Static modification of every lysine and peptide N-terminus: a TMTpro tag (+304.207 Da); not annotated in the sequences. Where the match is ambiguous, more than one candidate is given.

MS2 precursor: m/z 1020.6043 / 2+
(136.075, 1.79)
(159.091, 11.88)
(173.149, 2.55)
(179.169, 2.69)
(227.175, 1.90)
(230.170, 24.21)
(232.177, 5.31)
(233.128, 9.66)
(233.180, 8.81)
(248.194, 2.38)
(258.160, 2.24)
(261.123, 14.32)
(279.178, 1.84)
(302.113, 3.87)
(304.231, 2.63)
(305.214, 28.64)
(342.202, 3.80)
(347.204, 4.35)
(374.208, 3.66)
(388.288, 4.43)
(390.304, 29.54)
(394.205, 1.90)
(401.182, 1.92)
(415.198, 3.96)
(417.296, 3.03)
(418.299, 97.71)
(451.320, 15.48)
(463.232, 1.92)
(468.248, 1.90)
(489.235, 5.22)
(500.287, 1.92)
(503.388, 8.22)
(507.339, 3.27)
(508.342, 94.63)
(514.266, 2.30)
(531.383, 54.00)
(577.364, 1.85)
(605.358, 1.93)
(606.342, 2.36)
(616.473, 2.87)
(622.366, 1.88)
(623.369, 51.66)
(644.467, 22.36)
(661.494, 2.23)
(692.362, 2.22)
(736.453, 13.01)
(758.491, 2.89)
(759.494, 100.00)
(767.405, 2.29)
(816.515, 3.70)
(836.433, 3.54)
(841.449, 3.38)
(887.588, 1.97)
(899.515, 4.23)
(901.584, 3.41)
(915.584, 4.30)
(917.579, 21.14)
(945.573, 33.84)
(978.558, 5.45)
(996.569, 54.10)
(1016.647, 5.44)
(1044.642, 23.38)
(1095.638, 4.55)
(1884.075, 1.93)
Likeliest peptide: LILDWVPYIN[+0.9840]GK [99%]
Mods: deamidation on N10; Matched intensity: 86%; Backbone bonds with an ion: 11 of 11; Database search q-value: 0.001; From protein: Cytochrome b-c1 complex subunit 10 (UQCR11, O14957); Location: 40-51; Species: Homo sapiens; Neutral mass: 2039.194 Da
Annotation: 759.494 is b4+; 418.299 is b1+; 508.342 is y2+; 996.569 is y6+; 531.383 is b2+; 623.369 is y3+; 945.573 is b5+; 390.304 is a1+; 305.214 is whole tag; 1044.642 is b6+; 644.467 is b3+; 917.579 is a5+; 451.320 is y1+; 261.123 is PY internal; 736.453 is y4+; 159.091 is imm W; 233.128 is PY-CO internal; 503.388 is a2+; 1016.647 is a6+; 489.235 is PYIN[+0.9840] internal; 1095.638 is y7+; 899.515 is y5+; 415.198 is LDW internal; 302.113 is DW internal; 342.202 is ILD internal; 374.208 is PYI internal; 616.473 is a3+; 606.342 is y3-NH3+; 514.266 is LDWV internal; 605.358 is y3-H2O+; 401.182 is DWV internal; 227.175 is IL internal; 136.075 is imm Y

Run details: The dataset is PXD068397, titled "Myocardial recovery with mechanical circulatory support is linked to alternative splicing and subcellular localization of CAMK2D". Biological source: Homo sapiens. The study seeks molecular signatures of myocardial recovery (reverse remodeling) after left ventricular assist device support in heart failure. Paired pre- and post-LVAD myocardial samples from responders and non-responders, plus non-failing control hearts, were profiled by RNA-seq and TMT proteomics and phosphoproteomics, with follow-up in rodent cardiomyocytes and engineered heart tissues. The digest was prepared with trypsin. MS used: Q Exactive HF-X. Fragment m/z values are singly charged equivalents where a charge could be assigned, and as recorded otherwise.